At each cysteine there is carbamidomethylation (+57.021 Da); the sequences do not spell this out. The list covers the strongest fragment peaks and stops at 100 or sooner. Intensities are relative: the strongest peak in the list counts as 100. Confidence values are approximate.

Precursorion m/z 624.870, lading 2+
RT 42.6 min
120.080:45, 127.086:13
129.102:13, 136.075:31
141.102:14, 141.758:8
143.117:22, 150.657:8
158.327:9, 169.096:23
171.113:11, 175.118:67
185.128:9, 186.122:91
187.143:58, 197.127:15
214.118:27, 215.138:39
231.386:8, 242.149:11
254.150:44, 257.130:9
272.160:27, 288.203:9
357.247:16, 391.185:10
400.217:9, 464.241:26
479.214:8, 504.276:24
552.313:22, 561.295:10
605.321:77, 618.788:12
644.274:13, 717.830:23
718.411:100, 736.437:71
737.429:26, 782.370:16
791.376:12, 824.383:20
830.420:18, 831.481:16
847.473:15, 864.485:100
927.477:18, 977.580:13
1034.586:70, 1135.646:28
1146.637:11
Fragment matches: y1+ = 175.118, y2+ = 288.203, y4+ = 552.313, y6+ = 736.437, y7+ = 864.485, y8+ = 977.580, y9+ = 1034.586, y10+ = 1135.646, b2+ = 215.138, b3+ = 272.160, y6-H2O+ = 718.411, y7-NH3+ = 847.473, b2-H2O+ = 197.127, b3-H2O+ = 254.150, a2+ = 187.143, GI-CO internal = 143.117, GI internal = 171.113, LA internal = 185.128, IQ internal = 242.149, TGIQ internal = 400.217, immonium Y = 136.075
ID: ITGIQLATYIR
Reliability: 99%
Formula: C57H97N15O16; Monoisotopic mass: 1247.7238 Da; Bonds covered: 8 of 10; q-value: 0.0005; Neutral mass: 1247.725 Da; Residues the ladder does not order: L6-A7, T8-Y9

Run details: The digesting enzyme was trypsin. The spectra come from Orbitrap Exploris 480, and fragmentation was by HCD.